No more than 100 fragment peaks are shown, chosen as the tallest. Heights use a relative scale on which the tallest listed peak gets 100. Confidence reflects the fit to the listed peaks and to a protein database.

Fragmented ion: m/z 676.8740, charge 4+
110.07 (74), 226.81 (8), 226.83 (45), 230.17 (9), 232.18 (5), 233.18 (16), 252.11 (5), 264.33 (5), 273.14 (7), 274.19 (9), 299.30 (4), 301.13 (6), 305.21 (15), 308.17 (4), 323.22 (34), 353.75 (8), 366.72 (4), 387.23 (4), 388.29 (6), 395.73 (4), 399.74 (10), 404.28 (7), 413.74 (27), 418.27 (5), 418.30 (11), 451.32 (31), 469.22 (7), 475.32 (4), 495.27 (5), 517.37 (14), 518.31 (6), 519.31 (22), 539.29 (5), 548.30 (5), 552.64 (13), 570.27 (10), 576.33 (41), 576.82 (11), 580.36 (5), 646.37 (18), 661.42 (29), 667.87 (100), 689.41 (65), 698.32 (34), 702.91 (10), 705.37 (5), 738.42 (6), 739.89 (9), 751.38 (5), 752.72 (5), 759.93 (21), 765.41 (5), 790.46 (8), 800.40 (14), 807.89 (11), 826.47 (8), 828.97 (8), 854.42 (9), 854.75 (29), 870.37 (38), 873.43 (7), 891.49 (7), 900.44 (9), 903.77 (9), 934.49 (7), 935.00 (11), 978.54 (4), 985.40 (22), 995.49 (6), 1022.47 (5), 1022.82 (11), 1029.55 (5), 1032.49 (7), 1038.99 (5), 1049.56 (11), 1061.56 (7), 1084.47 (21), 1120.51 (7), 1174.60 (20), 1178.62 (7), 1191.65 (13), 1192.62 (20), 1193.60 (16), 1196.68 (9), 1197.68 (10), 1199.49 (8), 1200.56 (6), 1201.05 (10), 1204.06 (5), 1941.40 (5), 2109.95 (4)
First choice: (tmtpro)-IVMQDSAHNLLNNDEVRK(tmtpro) (very high, 99%)
PTMs: a TMTpro tag on the N-terminus and a TMTpro tag on K18; Formula: C103[13C]14H196N30[15N]4O36S; Monoisotopic mass: 2703.4623 Da; Precursor mass error: +1.7 ppm; Intensity explained: 23%; Cleavages seen: 11 of 17; Source protein: Branched-chain amino acid transport system ATP-binding protein (livF, Q6MHZ5); Residues: 215-232; Precursor neutral mass: 2703.467 Da; Order not fixed by the main ion series: M3-D5, L11-D14, V16-R17
Ions assigned:
- 110.07: immonium H
- 576.33: y12+++
- 451.32: y1+
- 759.93: y10++
- 646.37: y8++
- 305.21: cleaved tag
- 517.37: b2+
- 552.64: y11+++
- 1049.56: b7+
- 418.30: b1+
- 702.91: y9++
- 353.75: y3++
- 891.49: b5+
- 418.27: y4++
- 978.54: b6+

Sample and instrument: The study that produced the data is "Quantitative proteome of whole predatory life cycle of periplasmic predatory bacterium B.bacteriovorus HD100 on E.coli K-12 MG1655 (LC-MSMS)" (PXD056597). The specimen is from Bdellovibrio bacteriovorus HD100. The peptides come from proteins digested with trypsin. Recorded on Orbitrap Fusion Lumos.